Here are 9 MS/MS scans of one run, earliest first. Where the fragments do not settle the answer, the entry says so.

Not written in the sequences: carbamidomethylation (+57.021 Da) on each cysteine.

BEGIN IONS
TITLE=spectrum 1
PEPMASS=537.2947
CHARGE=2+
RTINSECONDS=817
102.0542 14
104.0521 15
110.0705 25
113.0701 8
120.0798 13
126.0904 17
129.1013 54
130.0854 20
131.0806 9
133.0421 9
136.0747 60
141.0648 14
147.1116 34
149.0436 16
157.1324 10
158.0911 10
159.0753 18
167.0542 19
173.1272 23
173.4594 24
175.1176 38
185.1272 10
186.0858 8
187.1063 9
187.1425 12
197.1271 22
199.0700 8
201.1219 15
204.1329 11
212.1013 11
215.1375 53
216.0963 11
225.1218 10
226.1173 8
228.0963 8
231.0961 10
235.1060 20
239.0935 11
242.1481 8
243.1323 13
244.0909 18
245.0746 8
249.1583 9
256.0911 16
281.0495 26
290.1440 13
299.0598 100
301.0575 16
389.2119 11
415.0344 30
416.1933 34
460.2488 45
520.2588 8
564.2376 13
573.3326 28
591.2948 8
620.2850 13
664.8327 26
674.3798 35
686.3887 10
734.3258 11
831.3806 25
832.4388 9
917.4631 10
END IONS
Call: no peptide assigned

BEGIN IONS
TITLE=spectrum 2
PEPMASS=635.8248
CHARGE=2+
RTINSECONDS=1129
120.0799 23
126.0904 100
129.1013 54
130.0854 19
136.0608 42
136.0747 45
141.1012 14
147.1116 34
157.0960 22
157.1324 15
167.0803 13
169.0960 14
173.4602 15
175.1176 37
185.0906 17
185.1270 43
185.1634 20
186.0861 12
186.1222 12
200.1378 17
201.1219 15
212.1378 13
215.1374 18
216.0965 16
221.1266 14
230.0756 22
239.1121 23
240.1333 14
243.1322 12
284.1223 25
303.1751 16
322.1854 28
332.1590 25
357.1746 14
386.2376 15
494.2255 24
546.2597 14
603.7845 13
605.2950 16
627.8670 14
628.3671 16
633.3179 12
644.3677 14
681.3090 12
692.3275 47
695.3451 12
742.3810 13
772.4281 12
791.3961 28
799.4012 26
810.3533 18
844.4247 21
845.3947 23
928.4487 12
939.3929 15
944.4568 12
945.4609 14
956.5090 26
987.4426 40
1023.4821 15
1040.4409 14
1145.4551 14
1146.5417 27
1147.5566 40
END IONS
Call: IAVPNDATNEAR (speculative)
Peak annotations:
175.1176 → y1
987.4426 → y9
494.2255 → y9^2
185.1270 → b2
157.1324 → a2

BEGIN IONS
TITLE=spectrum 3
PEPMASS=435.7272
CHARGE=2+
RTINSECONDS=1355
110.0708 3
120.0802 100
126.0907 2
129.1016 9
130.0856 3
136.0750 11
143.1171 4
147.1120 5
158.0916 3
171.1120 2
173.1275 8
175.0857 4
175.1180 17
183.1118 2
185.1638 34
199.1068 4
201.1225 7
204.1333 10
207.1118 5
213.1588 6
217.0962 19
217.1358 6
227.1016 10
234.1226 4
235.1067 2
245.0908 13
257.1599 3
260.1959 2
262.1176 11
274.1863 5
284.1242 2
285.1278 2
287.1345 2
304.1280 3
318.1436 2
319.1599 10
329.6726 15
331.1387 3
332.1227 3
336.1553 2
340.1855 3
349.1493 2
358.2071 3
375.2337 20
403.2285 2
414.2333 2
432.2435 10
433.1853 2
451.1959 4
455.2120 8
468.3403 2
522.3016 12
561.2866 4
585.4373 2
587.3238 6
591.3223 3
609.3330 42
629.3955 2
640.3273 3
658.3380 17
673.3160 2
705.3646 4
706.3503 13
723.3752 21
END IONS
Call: FNSFTVR (good)
Peak annotations:
175.1180 → y1
274.1863 → y2
375.2337 → y3
522.3016 → y4
609.3330 → y5
723.3752 → y6
262.1176 → b2
349.1493 → b3
158.0916 → y1-NH3
257.1599 → y2-NH3
358.2071 → y3-NH3
591.3223 → y5-H2O
705.3646 → y6-H2O
706.3503 → y6-NH3
245.0908 → b2-NH3
331.1387 → b3-H2O
332.1227 → b3-NH3
234.1226 → a2
173.1275 → internal TV-CO
183.1118 → internal TV-H2O
201.1225 → internal TV
207.1118 → internal SF-CO
217.0962 → internal SF-H2O
235.1067 → internal SF
318.1436 → internal SFT-H2O
336.1553 → internal SFT
120.0802 → immonium F

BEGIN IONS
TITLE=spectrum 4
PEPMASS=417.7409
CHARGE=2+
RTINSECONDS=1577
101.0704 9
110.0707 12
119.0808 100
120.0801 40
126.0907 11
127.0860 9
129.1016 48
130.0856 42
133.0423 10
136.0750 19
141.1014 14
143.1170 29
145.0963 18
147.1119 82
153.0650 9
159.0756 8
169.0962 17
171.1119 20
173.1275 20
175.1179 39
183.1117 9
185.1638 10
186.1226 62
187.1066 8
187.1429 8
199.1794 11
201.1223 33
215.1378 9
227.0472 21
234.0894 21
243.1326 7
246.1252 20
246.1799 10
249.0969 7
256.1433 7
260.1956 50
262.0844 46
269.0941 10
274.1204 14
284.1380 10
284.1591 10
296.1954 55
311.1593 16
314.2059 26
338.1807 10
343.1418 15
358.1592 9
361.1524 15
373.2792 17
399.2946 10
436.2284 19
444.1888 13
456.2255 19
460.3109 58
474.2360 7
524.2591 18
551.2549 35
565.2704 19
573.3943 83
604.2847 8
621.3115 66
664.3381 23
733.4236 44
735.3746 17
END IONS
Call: TCLSLIK (firm)
Peak annotations:
147.1119 → y1
260.1956 → y2
373.2792 → y3
460.3109 → y4
573.3943 → y5
733.4236 → y6
262.0844 → b2
129.1016 → y1-H2O
130.0856 → y1-NH3
444.1888 → b4-H2O
234.0894 → a2
296.1954 → internal LSL-H2O
314.2059 → internal LSL
343.1418 → internal CLS-H2O
361.1524 → internal CLS
474.2360 → internal CLSL
133.0423 → immonium C(cam)

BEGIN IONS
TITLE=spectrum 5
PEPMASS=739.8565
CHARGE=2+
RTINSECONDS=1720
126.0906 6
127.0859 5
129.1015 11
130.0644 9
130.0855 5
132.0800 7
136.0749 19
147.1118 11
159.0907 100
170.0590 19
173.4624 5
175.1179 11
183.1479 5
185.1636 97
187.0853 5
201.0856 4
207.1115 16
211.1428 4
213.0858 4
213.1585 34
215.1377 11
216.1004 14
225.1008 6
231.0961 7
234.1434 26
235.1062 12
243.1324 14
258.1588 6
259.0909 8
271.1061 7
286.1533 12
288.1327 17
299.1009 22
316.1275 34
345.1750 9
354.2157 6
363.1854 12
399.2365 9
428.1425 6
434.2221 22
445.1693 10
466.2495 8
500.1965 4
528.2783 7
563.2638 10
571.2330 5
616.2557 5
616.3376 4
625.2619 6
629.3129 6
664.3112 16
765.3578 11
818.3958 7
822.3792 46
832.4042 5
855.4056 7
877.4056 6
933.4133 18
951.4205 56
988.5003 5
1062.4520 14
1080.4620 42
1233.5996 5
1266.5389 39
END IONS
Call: no reliable match

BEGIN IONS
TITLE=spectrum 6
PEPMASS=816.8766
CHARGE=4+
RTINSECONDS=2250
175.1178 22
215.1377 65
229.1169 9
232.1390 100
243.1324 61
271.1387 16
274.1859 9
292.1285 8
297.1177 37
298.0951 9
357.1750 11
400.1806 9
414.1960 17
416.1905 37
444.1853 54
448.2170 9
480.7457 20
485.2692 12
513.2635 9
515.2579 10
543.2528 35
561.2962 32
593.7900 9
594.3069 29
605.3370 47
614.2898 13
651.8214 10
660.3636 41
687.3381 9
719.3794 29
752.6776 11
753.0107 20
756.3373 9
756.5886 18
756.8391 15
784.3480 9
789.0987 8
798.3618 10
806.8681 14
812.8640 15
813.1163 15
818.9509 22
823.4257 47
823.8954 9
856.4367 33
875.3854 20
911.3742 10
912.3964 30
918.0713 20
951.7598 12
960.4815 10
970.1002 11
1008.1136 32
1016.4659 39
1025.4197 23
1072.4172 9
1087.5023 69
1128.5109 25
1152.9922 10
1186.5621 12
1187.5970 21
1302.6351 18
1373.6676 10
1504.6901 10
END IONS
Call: unassigned

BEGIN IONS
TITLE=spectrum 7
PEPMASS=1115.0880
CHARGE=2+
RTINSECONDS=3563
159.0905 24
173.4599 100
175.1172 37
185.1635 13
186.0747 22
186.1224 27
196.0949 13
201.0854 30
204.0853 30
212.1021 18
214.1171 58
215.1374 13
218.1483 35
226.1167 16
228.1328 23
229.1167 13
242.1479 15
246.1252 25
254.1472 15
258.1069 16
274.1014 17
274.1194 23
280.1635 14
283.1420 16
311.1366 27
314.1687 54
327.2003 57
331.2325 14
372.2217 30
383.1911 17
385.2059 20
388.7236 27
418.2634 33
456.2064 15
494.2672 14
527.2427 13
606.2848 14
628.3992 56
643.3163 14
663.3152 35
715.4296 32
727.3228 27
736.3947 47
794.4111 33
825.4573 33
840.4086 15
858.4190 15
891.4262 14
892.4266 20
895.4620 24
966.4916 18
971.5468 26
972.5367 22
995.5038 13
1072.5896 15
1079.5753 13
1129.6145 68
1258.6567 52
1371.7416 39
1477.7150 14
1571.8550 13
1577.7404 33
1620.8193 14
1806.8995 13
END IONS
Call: unidentified

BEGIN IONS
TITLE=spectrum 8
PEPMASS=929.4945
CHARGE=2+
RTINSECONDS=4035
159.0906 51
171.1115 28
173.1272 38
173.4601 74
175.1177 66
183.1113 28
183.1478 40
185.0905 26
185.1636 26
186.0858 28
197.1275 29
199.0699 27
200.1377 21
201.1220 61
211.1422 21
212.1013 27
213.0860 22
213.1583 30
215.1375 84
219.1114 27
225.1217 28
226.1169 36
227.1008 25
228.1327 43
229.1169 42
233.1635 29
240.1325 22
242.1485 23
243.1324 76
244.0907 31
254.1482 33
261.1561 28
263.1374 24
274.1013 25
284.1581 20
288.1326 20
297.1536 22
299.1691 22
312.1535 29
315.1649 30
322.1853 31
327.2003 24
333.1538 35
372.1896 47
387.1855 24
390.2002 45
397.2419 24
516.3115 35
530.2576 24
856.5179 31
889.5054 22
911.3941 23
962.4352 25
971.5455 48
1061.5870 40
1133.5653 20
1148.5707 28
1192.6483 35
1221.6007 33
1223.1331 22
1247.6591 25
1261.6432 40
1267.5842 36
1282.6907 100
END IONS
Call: unassigned

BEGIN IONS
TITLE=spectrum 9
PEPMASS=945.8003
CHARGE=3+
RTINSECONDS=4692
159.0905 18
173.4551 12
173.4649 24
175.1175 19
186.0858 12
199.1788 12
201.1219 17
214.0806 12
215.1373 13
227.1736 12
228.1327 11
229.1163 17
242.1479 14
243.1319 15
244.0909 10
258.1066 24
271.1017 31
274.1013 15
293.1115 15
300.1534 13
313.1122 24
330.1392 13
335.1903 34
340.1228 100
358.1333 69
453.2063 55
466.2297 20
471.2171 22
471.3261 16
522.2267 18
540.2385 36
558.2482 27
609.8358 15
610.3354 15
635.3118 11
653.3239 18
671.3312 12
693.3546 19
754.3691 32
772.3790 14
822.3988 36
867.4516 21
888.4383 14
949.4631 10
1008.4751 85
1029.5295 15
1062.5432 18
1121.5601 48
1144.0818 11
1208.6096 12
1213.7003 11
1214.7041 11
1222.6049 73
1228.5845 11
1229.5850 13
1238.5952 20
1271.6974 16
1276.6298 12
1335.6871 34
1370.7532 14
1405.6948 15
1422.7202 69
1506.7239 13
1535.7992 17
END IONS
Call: AGEYEDLADCDLIVEAVLEQMPVKK (tentative)
Peak annotations:
471.3261 → y4
1271.6974 → y11
1370.7532 → y12
1029.5295 → y18^2
258.1066 → b3

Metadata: Recorded for this sample: organism: mouse gut microbiome with Escherichia coli spike-in; material: feces peptides spiked with E. coli peptides; treatment: 13C-labeled E. coli peptide spike-in; dose: 50 atom% 13C. The proteins were cleaved with trypsin. Mass spectrometer Orbitrap Fusion, fragmentation HCD.